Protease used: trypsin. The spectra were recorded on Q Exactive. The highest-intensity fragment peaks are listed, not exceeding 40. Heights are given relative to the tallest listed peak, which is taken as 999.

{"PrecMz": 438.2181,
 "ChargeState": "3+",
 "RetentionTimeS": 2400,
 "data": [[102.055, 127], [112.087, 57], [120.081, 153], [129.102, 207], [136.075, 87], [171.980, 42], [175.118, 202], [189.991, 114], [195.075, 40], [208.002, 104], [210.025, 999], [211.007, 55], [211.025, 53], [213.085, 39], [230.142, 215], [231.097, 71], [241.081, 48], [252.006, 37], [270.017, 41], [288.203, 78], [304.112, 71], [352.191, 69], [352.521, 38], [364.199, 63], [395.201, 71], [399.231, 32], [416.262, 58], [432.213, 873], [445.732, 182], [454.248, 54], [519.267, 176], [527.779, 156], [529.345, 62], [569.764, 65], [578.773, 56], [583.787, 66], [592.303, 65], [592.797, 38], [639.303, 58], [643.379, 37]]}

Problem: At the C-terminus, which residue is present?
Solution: It is arginine (R).

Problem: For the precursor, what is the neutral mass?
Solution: 1311.632 Da; that is (m/z − 1.00728) times 3.

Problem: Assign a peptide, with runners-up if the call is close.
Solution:
  EEFYREQRR, 0.99

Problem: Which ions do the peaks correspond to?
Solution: 432.213 (precursor-H2O³⁺), 230.142 (y3²⁺), 175.118 (y1), 445.732 (y6-NH3²⁺), 519.267 (y7-NH3²⁺), 527.779 (y7²⁺), 120.081 (imm. F), 102.055 (a1), 136.075 (imm. Y), 231.097 (a2), 395.201 (y8³⁺), 352.191 (y7³⁺), 583.787 (y8-NH3²⁺), 569.764 (b8²⁺), 592.303 (y8²⁺), 364.199 (y5-NH3²⁺), 112.087 (imm. R-NH3), 454.248 (y6²⁺), 241.081 (b2-H2O)